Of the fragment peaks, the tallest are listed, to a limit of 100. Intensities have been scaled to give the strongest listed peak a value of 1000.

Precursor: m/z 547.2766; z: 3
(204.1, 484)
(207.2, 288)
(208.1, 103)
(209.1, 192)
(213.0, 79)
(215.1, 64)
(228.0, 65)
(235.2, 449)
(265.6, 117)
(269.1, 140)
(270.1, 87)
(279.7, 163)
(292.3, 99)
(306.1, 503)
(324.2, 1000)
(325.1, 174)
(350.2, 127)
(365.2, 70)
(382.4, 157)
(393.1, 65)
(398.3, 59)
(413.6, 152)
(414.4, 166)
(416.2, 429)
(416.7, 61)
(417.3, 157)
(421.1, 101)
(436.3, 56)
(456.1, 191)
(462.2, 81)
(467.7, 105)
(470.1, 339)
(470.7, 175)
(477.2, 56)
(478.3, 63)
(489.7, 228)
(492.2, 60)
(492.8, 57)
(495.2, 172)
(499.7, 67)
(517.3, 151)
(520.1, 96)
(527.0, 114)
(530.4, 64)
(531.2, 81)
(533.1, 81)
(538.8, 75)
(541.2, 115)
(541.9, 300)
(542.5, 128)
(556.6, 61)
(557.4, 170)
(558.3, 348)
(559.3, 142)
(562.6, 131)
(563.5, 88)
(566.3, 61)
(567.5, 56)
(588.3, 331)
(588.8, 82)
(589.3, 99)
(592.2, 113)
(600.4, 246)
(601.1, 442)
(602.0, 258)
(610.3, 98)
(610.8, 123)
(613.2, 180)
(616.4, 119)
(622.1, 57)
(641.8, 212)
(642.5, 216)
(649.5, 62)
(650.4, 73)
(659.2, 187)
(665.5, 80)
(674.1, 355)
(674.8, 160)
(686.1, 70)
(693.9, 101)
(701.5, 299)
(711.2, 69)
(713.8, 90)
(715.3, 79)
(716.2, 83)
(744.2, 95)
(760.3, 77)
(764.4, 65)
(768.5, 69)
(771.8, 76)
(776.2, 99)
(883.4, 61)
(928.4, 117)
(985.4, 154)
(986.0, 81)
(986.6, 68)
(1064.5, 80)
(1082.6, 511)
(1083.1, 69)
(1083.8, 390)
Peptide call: HADPHPGNLLATPDGK 99%
Mods: none | Chemical formula: C71H110N22O23 | Calculated monoisotopic mass: 1638.8114 Da | Share of listed intensity explained: 38% | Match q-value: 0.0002 | Measured neutral mass: 1638.808 Da | Stretches of unproven order: H1-A2, P6-N8, P13-D14, G15-K16
Marked peaks:
mz,ion
204.1,y2
416.2,y4
517.3,y5
588.3,y6
701.5,y7
1082.6,y11
541.9,y11 2+
610.3,y12 2+
659.2,y13 2+
209.1,b2
324.2,b3
421.1,b4
558.3,b5
279.7,b5 2+
413.6,b8 2+
470.1,b9 2+
527.0,b10 2+
562.6,b11 2+
398.3,y4-H2O
306.1,b3-H2O
559.3,b5 iso1

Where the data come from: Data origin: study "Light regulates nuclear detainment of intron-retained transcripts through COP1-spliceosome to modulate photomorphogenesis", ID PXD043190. Sample source (organism): Arabidopsis thaliana. Digestion: trypsin. Setup: Orbitrap Fusion, HCD. Fragment m/z values are accurate only to about 0.5.